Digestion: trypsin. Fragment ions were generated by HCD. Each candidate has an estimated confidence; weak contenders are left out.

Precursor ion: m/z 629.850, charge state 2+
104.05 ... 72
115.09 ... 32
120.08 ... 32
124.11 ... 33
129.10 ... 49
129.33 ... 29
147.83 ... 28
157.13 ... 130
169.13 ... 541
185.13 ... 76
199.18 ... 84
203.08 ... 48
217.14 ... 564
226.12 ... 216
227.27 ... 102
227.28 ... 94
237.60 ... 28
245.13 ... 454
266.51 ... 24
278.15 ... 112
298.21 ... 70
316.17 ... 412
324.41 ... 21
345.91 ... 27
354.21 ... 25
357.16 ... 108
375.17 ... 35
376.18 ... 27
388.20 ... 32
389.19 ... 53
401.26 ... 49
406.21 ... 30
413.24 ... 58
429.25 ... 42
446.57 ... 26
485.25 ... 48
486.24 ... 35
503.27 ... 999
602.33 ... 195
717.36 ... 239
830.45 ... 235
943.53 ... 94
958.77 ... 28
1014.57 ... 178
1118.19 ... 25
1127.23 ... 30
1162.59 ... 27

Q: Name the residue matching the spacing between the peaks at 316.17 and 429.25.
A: The gap amounts to 113.08; the matching residue is leucine or isoleucine (L/I) at residue mass 113.08.

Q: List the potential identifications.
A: LMALIDVPQMK, almost certain

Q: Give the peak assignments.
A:
M immonium 104.05
y1-H2O 129.10
internal-AL-CO 157.13
internal-AL 185.13
internal-MA 203.08
a2 217.14
internal-PQ 226.12
b2 245.13
y2 278.15
internal-ALI 298.21
b3 316.17
internal-PQM 357.16
y3-H2O 388.20
y3-NH3 389.19
a4 401.26
y3 406.21
internal-ALID 413.24
b4 429.25
y4-H2O 485.25
y4-NH3 486.24
y4 503.27
y5 602.33
y6 717.36
y7 830.45
y8 943.53
y9 1014.57